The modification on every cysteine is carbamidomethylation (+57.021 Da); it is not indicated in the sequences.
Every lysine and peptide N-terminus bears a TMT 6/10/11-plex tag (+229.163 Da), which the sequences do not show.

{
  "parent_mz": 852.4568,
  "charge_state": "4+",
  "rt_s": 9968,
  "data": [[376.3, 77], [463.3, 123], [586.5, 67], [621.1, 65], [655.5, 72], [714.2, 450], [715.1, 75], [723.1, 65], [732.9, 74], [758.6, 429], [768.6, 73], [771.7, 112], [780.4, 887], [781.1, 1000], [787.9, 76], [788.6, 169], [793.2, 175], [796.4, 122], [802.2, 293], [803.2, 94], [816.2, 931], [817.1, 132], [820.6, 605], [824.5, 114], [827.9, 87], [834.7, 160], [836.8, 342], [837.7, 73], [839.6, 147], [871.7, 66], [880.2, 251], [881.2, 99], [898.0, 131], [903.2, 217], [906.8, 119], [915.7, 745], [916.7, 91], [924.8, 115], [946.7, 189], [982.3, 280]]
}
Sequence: VLAALAASTGSSSVASSSAPPAASSGQATTQSK 90%
Mods: only the fixed ones; Formula: C137[13C]8H246N38[15N]2O53; Mass error: -0.4 ppm; Intensity explained: 57%; Cleavages seen: 10 of 32; Observed mass: 3405.798 Da
Marked peaks: 376.3 (y1); 463.3 (y2); 780.4 (y14^2); 816.2 (y15^2); 903.2 (y17^2); 946.7 (y18^2); 982.3 (y19^2); 768.6 (b6); 839.6 (b7); 586.5 (b11^2); 758.6 (b15^2); 802.2 (b16^2); 924.8 (b19^2); 836.8 (b17-H2O^2); 880.2 (b18-H2O^2); 915.7 (b19-H2O^2); 793.2 (b16-H2O^2 or y5)

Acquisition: Species: Mus musculus. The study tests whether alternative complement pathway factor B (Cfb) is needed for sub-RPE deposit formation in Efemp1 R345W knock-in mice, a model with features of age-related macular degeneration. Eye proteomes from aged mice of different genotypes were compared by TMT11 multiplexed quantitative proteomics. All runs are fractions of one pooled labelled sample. Protease for the digest: trypsin. The peptide ions were fragmented by CID; the mass spectrometer was Orbitrap Fusion Lumos. Fragment m/z values are accurate only to about 0.5.